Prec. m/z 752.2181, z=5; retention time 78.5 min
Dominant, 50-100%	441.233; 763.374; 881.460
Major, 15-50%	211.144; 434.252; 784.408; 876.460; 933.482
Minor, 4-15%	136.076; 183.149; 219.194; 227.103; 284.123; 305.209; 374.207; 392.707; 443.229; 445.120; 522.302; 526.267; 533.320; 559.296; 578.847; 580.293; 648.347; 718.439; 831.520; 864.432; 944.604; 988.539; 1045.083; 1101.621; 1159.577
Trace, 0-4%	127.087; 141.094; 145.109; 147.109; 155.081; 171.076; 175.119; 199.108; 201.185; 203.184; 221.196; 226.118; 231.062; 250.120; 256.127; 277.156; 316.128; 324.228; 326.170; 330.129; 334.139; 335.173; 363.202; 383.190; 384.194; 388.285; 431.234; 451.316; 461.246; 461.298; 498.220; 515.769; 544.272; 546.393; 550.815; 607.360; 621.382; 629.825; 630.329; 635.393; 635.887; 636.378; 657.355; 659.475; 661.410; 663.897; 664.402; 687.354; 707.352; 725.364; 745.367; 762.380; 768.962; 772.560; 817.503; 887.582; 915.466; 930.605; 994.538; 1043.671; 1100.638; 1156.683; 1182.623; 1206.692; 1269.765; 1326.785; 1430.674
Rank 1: [+304.2054]-EVDDLGPEVGDIK[+304.2054]IIPLYSTLPPQQQQR
How sure: firm
Theoretical neutral mass: 3756.0559 Da
Precursor error: -0.5 ppm
Precursor neutral mass: 3756.054 Da
What each peak is: y7 (881.460) | y7^2+ (441.233) | b4 (763.374) | b6 (933.482) | y6 (784.408) | int. IP (211.144) | b1 (434.252) | b5 (876.460) | immonium Y (136.076) | b15^2+ (1101.621) | int. IP-CO (183.149) | y6^2+ (392.707) | int. PLY (374.207) | int. PE (227.103) | int. GDIK[+304.2054] (718.439) | b14^2+ (1045.083) | b3 (648.347) | b2 (533.320) | b13^2+ (988.539) | b8 (1159.577) | y7-NH3 (864.432) | int. GPE (284.123) | intact tag (305.209) | y4 (559.296) | int. IK[+304.2054] (546.393) | int. IK[+304.2054]I (659.475) | int. PEV (326.170) | y5 (687.354) | y6-NH3^2+ (384.194) | y8 (994.538) | int. PE-CO (199.108) | int. PQ (226.118) | int. PPQQQQ (707.352) | b3-H2O (630.329) | y3 (431.234) | y1 (175.119) | int. GP (155.081) | b6-H2O (915.466) | int. IK[+304.2054]II (772.560) | int. PEVGD (498.220) | y10 (1182.623) | int. VDD (330.129) | b4-H2O (745.367) | b11 (1430.674) | int. IIP (324.228) | int. LY (277.156) | int. DD (231.062) | int. DLGP (383.190) | int. DIK[+304.2054] (661.410) | b17^2+ (1206.692) | int. GP-CO (127.087)

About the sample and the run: Source species: Rattus rattus. The sample: material: INS-1E insulinoma cells; strain: INS-1E. The digestion used trypsin. Instrument used: LTQ Orbitrap Velos. Fragmentation used: HCD.